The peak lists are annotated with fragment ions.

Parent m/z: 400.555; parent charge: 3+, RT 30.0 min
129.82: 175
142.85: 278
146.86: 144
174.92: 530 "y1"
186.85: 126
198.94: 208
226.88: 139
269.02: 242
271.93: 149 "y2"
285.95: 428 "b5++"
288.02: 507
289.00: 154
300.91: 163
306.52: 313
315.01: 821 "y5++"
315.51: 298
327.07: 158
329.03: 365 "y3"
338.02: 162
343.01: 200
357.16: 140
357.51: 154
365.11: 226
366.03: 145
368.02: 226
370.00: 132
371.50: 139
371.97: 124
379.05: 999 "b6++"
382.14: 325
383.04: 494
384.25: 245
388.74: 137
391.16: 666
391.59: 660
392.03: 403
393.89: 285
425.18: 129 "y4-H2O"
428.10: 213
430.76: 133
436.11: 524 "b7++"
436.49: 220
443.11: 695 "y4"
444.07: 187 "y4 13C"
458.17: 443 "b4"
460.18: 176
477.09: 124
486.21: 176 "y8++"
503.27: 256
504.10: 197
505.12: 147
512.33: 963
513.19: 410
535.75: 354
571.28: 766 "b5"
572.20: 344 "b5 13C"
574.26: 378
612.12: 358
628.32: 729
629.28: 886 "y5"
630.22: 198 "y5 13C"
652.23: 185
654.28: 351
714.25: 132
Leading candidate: KTEVIWNGPR
Confidence: confident
Other contenders: nothing close
Mods: none | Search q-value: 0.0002 | Stretches of unproven order: K1-T2, E3-V4

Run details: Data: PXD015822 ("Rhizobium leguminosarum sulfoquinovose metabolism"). The sample was sourced from Rhizobium cf. leguminosarum. Proteolytic enzyme: trypsin. Measured on LTQ Orbitrap Elite (CID). Fragment tolerance: 0.5 m/z.